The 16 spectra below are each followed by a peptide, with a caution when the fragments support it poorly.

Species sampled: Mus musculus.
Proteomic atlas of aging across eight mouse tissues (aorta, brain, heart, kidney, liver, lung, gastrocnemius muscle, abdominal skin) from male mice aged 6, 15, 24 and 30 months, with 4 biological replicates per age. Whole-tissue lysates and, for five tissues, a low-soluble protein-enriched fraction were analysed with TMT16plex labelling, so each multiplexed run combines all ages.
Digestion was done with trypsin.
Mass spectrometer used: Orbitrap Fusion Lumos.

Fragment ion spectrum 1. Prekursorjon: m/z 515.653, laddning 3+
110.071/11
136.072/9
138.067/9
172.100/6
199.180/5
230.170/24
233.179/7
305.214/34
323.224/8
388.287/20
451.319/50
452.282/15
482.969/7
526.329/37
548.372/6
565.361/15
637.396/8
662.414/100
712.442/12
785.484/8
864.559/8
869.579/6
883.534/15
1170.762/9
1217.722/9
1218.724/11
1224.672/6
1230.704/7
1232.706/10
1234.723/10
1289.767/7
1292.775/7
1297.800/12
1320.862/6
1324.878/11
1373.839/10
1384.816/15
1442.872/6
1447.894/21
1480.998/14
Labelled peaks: nothing assigned
Leading candidate: no peptide assigned

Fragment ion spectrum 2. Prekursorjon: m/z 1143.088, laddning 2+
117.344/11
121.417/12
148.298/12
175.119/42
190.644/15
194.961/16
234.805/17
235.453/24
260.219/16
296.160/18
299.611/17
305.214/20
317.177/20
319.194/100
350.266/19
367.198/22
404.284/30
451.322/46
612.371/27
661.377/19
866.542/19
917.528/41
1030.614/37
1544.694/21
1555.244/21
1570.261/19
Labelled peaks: nothing assigned
Leading candidate: none found

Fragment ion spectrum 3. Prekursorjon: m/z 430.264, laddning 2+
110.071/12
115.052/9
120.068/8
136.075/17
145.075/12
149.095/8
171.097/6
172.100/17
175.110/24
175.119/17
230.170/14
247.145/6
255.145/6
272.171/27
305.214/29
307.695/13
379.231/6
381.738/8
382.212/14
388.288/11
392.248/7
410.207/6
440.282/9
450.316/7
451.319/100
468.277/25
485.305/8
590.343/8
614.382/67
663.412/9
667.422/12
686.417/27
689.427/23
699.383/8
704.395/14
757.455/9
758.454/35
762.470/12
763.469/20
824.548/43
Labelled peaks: nothing assigned
Leading candidate: unidentified

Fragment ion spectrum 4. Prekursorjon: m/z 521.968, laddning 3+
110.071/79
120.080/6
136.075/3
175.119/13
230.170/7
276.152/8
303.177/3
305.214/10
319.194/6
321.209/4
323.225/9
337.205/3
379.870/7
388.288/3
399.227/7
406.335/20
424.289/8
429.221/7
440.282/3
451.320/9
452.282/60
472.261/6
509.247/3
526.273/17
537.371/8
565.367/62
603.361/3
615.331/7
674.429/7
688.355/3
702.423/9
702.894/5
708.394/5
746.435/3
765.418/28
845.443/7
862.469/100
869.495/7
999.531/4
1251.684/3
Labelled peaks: nothing assigned
Leading candidate: not identified

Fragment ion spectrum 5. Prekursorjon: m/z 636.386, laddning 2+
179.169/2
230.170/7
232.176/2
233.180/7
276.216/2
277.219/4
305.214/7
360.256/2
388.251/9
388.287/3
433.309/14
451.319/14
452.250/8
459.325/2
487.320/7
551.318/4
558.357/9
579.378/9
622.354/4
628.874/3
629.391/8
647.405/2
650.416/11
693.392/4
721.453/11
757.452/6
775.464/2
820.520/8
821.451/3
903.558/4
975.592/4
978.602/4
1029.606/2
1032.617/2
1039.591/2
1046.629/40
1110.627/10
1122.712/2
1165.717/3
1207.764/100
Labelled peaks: 305.214 cleaved tag | 433.309 y1-H2O | 451.319 y1 | 452.250 b1 | 487.320 b2-CH4SO | 551.318 b2 | 558.357 b3-CH4SO | 579.378 y3 | 622.354 b3 | 629.391 b4-CH4SO | 650.416 y4 | 693.392 b4 | 721.453 y5 | 757.452 b6-CH4SO | 820.520 y6 | 821.451 b6
Leading candidate: [TMTpro]-M[Oxidation]VAAAGK[TMTpro], probability 80%

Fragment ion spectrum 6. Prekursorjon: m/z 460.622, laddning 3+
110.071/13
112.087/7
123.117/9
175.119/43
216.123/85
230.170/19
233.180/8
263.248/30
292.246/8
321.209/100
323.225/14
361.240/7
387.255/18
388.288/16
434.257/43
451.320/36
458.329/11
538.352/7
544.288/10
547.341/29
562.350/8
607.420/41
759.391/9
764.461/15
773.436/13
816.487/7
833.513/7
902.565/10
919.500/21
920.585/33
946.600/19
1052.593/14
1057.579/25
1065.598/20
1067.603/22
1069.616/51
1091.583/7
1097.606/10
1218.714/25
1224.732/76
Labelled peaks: nothing assigned
Leading candidate: unidentified

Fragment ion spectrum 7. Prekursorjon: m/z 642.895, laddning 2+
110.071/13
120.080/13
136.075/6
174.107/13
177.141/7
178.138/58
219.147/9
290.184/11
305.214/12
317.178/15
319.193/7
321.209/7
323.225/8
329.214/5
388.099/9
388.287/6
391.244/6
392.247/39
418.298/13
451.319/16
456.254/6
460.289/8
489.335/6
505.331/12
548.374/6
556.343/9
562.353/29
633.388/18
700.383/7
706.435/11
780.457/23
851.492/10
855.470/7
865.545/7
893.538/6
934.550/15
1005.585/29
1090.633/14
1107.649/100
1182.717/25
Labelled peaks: nothing assigned
Leading candidate: none found

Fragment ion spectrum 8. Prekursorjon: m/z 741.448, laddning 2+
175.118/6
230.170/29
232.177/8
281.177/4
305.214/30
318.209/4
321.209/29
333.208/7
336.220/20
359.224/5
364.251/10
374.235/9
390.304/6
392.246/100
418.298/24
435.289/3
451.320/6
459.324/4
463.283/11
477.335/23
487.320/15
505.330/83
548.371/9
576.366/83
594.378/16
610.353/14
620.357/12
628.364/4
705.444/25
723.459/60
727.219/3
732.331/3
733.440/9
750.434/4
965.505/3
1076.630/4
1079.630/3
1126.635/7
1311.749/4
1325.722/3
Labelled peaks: nothing assigned
Leading candidate: no confident match

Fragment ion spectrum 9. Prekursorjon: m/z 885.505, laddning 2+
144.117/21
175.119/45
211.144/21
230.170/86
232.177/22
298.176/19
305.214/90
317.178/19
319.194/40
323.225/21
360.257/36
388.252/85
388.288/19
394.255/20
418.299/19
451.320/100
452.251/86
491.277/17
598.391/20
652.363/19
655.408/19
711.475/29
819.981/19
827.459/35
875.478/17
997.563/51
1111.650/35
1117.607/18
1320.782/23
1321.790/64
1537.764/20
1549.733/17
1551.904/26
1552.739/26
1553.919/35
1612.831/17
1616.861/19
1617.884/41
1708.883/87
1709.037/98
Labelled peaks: nothing assigned
Leading candidate: none found

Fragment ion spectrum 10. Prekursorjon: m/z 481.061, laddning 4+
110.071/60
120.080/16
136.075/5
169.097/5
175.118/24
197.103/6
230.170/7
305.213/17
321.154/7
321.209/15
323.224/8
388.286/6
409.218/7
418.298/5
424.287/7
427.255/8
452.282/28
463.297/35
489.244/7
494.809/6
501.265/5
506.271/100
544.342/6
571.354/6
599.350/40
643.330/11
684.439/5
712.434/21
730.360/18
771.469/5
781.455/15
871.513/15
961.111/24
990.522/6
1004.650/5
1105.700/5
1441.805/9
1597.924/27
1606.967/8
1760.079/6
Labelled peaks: 175.118 y1 | 305.213 cleaved tag | 418.298 b1 | 494.809 b6²⁺ | 544.342 b7²⁺ | 961.111 parent²⁺ | 1004.650 y6 | 1105.700 y7
Leading candidate: [TMTpro]-IRELTAVVQK[TMTpro]R, probability 90%
PTMs: a TMTpro tag on the N-terminus and a TMTpro tag on K10
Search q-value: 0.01

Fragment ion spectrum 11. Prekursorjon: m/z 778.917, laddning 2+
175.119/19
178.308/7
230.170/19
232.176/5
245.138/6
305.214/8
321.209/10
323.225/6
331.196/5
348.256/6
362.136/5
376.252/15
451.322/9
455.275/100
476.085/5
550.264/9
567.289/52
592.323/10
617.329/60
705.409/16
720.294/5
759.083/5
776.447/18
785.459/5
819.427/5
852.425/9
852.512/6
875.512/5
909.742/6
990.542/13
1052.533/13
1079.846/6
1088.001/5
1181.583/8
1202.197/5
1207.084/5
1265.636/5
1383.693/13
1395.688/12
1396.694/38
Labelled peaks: nothing assigned
Leading candidate: unknown

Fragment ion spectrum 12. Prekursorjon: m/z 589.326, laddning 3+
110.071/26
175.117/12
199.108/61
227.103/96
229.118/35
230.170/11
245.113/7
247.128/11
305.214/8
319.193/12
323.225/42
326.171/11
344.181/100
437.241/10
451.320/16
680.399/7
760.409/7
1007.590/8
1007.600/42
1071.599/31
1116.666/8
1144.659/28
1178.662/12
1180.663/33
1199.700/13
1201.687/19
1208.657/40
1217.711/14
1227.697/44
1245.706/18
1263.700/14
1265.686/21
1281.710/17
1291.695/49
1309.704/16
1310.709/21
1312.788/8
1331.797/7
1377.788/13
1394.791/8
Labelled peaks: nothing assigned
Leading candidate: not identified

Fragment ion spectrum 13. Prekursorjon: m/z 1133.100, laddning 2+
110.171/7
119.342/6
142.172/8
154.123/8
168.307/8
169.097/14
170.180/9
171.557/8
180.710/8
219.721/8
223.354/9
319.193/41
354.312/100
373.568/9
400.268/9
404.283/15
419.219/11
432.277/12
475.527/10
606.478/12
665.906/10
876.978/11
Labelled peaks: nothing assigned
Leading candidate: no reliable match

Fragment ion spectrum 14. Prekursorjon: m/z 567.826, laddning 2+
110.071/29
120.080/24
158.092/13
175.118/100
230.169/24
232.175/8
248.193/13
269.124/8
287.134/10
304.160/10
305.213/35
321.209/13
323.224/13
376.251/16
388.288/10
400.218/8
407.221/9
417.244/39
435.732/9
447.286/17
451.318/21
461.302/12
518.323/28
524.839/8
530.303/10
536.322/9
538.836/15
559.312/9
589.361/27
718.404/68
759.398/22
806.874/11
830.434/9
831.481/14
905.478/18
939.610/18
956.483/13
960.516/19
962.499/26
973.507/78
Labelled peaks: 158.092 y1-NH3 | 175.118 y1 | 287.134 y2-NH3 | 304.160 y2 | 305.213 cleaved tag | 376.251 b1 | 400.218 y3-NH3 | 417.244 y3 | 447.286 b2 | 518.323 b3 | 559.312 parent-NH3²⁺ | 589.361 b4 | 718.404 b5 | 759.398 y7 | 831.481 b6 | 960.516 b7
Leading candidate: [TMTpro]-AAAAELER, probability 90%
PTMs: a TMTpro tag on the N-terminus
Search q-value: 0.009

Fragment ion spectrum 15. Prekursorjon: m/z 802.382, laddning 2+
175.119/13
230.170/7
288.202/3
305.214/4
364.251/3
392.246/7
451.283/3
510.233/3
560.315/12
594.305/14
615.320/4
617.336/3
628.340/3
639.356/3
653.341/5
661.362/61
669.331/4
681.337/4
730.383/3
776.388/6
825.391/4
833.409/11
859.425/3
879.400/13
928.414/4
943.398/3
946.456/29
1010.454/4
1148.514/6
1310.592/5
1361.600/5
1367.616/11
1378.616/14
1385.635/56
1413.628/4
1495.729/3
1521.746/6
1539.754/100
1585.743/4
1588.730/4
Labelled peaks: nothing assigned
Leading candidate: no reliable match

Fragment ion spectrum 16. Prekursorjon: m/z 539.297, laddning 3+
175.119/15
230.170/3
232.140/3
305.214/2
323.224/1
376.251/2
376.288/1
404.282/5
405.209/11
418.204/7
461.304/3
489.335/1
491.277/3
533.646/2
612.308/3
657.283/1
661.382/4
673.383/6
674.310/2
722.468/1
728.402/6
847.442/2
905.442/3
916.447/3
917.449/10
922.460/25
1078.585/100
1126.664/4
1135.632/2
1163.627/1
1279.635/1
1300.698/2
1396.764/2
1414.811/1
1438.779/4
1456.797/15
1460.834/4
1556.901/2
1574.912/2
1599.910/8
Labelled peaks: nothing assigned
Leading candidate: no peptide assigned